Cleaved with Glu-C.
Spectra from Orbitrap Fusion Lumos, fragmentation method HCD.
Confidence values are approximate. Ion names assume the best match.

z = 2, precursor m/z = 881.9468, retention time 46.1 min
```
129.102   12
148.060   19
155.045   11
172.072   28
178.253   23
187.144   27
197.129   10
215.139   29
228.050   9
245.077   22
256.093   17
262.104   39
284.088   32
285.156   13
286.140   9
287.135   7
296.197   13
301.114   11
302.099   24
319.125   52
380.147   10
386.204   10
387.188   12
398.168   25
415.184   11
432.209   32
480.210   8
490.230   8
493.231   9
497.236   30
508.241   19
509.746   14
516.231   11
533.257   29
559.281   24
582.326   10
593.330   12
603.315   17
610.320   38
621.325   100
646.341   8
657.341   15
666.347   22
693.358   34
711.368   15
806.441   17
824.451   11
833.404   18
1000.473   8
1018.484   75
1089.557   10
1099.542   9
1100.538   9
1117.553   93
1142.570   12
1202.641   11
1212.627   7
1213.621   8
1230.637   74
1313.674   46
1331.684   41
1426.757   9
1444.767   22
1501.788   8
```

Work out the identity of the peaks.
y_1 = 148.060 | GN internal = 172.072 | IT-CO internal = 187.144 | IT-H2O internal = 197.129 | IT internal = 215.139 | y_2-NH3 = 245.077 | y_2 = 262.104 | GQV internal = 285.156 | y_3-H2O = 301.114 | y_3-NH3 = 302.099 | y_3 = 319.125 | SYE internal = 380.147 | TIGN internal = 386.204 | PDGQ internal = 398.168 | y_4-NH3 = 415.184 | y_4 = 432.209 | b_4-H2O = 490.230 | SYEL internal = 493.231 | PDGQV internal = 497.236 | b_4 = 508.241 | b_9++ = 509.746 | y_5-NH3 = 516.231 | y_5 = 533.257 | b_10++ = 559.281 | a_5 = 593.330 | b_5-H2O = 603.315 | PDGQVI internal = 610.320 | b_5 = 621.325 | y_6 = 646.341 | b_12-H2O++ = 657.341 | b_12++ = 666.347 | b_7 = 833.404 | b_9-H2O = 1000.473 | b_9 = 1018.484 | a_10 = 1089.557 | b_10-H2O = 1099.542 | b_10-H2O isotope = 1100.538 | b_10 = 1117.553 | y_11 = 1142.570 | a_11 = 1202.641 | b_11-H2O = 1212.627 | b_11-NH3 = 1213.621 | b_11 = 1230.637 | b_12-H2O = 1313.674 | b_12 = 1331.684 | b_13-H2O = 1426.757 | b_13 = 1444.767 | b_14 = 1501.788

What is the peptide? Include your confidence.
#1 KSYELPDGQVITIGNE (confidence 99%)

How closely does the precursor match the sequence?
Calculated m/z 881.9465 implies an error of +0.3 ppm.

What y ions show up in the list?
y1, y2, y3, y4, y5, y6 and y11.

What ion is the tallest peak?
The ion b_5 gives the peak at m/z 621.325; it corresponds to the first 5 residues (KSYEL), charge 1+.